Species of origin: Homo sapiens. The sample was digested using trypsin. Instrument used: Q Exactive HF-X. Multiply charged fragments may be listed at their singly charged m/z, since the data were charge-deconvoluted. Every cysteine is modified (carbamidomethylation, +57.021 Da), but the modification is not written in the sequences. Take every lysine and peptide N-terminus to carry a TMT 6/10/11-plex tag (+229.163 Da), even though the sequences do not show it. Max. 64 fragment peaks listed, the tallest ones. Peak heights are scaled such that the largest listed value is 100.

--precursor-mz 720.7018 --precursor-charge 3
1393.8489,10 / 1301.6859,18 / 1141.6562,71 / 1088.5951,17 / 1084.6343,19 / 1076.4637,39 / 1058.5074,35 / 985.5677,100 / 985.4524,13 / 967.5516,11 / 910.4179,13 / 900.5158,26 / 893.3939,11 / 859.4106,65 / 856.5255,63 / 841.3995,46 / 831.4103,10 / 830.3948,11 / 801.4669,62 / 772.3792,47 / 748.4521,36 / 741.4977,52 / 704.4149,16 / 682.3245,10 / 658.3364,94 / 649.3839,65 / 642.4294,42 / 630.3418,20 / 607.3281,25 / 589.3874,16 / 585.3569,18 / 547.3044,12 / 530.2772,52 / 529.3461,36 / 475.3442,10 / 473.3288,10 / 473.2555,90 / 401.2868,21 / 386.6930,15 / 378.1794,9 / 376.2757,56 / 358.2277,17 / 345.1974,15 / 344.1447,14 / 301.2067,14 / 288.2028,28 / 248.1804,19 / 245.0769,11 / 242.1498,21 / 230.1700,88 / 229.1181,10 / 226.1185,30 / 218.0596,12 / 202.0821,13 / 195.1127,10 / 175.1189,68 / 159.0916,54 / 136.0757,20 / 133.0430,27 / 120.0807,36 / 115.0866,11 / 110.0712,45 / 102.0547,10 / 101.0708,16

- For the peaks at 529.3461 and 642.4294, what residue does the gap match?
  The distance between the peaks is 113.0833, which fits the residue mass of leucine or isoleucine (L/I), 113.0841.

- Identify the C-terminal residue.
  Arginine, R.

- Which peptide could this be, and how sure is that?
  AGN(+0.98)GQNSCGVEDVLQLLR - 99%

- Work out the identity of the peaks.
  immonium Q at 101.0708; immonium E at 102.0547; immonium C(cam) at 133.0430; y1 at 175.1189; int NS at 202.0821; int CG at 218.0596; int VE at 229.1181; cleaved tag at 230.1700; int LQ at 242.1498; int ED at 245.0769; y2 at 288.2028; b1 at 301.2067; int VED at 344.1447; b2 at 358.2277; y3 at 401.2868; b3 at 473.2555; y4 at 529.3461; b4 at 530.2772; a5 at 630.3418; y5 at 642.4294; b5 at 658.3364; y6 at 741.4977; b6 at 772.3792; a7 at 831.4103; b7-H2O at 841.3995; y7 at 856.5255; b7 at 859.4106; y8-H2O at 967.5516; y8 at 985.5677; b9 at 1076.4637; y9 at 1084.6343; y10 at 1141.6562; y11 at 1301.6859

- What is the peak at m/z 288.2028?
  m/z: 288.2028 | Ion: y2 | Description: the last 2 residues (LR), charge 1+

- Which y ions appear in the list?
  y1, y2, y3, y4, y5, y6, y7, y8, y9, y10 and y11.

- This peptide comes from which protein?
  E3 ubiquitin-protein ligase HECTD1 (HECTD1, Q9ULT8), residues 1988 to 2005.

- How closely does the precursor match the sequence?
  Error -0.4 ppm vs. calculated m/z 720.7021.